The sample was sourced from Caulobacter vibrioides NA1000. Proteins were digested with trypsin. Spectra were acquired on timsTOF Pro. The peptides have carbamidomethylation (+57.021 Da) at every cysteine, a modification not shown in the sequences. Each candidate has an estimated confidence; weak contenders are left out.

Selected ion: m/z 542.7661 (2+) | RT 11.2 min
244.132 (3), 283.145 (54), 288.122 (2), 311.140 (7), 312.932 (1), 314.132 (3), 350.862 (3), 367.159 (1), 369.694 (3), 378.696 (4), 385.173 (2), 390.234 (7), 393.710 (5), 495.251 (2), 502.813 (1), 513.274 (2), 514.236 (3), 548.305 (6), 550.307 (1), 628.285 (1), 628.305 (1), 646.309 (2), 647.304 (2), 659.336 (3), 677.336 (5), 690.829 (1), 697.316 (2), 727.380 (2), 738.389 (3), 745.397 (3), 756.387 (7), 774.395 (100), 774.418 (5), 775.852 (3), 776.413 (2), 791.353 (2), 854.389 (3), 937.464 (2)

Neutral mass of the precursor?
The expression (m/z − 1.00728) × 2 evaluates to 1083.518 Da.

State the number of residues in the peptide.
The peptide is 9 residues long.

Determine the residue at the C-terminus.
Residue: lysine (K).

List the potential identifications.
1) FYPESAKDK 0.99

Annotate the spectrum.
y2-18 = 244.132, a2 = 283.145, b2 = 311.140, PES internal = 314.132, y7-18^2+ = 378.696, PESA internal = 385.173, y3 = 390.234, y5 = 548.305, y6-18 = 659.336, y6 = 677.336, y7-18 = 756.387, y7 = 774.395, y8 = 937.464

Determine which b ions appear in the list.
b2.

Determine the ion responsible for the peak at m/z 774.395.
For m/z 774.395, the assignment is y7: the last 7 residues (PESAKDK), charge 1+.